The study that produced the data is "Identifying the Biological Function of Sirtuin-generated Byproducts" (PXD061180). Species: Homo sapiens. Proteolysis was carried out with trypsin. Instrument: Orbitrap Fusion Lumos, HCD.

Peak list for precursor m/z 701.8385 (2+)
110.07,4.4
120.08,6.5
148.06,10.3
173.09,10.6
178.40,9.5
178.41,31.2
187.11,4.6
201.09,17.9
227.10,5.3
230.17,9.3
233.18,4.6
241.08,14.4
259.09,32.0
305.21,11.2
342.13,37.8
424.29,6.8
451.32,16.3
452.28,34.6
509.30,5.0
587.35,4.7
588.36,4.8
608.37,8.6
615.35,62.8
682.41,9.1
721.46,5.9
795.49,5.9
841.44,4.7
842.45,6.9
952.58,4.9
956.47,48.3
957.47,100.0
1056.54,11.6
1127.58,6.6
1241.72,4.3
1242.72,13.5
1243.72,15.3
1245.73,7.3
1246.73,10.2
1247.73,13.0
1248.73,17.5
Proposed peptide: (+304.21)-FYPEDVAEE
ID confidence: 0.99
Close rivals: none close
Chemical formula: C58[13C]7H92N10[15N]2O22
Theoretical neutral mass: 1401.6625 Da
Bond coverage: 5 of 8
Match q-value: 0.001
Protein match: Ezrin (EZR, P15311)
Residues: 84-92
Taxon: Homo sapiens
Specificity: one end was not made by the enzyme
Residues the ladder does not order: P3-E4, V6-E8
Fragment ions:
148.06,y1
452.28,b1
615.35,b2
841.44,b4
956.47,b5
259.09,y2-H2O
424.29,a1
587.35,a2
342.13,int PED
120.08,imm. F
305.21,tag ion